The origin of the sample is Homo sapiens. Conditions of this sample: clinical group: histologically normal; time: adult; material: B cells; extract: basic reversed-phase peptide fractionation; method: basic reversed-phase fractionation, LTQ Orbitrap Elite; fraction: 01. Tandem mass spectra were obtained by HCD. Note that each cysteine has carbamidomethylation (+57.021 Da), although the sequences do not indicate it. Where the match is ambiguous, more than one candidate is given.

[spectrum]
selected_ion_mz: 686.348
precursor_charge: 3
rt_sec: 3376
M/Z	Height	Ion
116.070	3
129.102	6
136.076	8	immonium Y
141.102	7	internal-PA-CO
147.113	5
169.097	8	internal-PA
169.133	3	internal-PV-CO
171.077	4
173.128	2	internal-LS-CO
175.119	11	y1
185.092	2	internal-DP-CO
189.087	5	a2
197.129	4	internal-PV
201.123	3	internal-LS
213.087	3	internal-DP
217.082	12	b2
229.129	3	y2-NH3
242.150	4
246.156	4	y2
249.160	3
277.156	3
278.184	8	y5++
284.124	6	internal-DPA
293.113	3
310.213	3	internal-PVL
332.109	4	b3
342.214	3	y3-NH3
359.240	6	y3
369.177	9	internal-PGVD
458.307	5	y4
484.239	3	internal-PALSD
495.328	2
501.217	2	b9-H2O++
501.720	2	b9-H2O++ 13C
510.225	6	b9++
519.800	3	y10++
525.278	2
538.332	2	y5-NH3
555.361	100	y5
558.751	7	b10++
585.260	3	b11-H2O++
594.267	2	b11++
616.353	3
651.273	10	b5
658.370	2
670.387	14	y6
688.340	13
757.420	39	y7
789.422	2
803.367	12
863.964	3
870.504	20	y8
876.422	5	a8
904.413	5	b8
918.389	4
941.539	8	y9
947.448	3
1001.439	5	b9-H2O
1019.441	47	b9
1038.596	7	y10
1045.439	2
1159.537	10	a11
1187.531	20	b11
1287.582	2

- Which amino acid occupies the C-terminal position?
  Arginine (R).

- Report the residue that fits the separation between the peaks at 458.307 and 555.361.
  Between the peaks lies a gap of 97.054, matching proline (P), for which the residue mass is 97.053.

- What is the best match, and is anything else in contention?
  TDDYRPGVDPALSDPVLAR, confident, 99%

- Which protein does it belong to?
  Death domain-associated protein 6 (DAXX, Q9UER7), residues 341 to 359.

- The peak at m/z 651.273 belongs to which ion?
  m/z 651.273 is b5: the first 5 residues (TDDYR), charge 1+.